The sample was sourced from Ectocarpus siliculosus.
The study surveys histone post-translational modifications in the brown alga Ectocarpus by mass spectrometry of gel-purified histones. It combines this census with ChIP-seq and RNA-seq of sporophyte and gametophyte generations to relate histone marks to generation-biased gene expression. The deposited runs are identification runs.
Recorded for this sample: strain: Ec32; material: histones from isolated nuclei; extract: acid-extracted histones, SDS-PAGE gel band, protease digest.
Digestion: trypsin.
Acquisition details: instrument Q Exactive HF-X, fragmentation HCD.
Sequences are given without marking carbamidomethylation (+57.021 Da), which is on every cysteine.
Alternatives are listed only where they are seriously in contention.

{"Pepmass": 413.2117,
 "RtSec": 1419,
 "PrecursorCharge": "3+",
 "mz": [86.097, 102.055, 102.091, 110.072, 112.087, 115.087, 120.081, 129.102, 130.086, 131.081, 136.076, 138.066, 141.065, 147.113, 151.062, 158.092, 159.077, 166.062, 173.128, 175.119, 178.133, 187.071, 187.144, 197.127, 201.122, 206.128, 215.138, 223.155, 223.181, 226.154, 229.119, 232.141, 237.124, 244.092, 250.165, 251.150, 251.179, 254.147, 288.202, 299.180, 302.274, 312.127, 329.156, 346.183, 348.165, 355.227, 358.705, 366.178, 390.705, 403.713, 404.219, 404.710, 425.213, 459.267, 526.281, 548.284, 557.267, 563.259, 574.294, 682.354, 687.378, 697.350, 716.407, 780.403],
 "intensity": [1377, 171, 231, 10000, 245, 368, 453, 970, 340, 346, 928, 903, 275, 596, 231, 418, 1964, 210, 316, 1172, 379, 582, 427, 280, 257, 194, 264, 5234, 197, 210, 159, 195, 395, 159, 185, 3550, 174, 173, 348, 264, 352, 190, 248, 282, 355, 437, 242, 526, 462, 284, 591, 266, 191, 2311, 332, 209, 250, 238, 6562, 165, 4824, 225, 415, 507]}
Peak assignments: 175.119 = y1 +R; 780.403 = y7; 390.705 = y7^2+; 526.281 = y10^2+ +GTI; 187.071 = b2 +DA; 244.092 = b3 +G; 158.092 = y1-17; 716.407 = y7-64; 358.705 = y7-64^2+; 159.077 = a2; 86.097 = L/I immonium; 112.087 = R-17 immonium
Proposed sequence: DAGTISGM[Oxidation]SVKR
ID confidence: 0.90
Not ruled out: nothing close
Formula: C49H88N16O19S
Matched intensity: 14%
Bonds covered: 4 of 11
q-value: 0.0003
From protein: Molecular chaperones GRP78/BiP/KAR2, HSP70 superfamily (HSP, D7FQC8)
Organism: Ectocarpus siliculosus
Precursor neutral mass: 1236.613 Da
Probable co-eluting peptide: HLDLNGR (2+, m/z 412.72): 232.141 = y2; 251.150 = b2; 346.183 = y3; 366.178 = b3; 459.267 = y4; 574.294 = y5; 687.378 = y6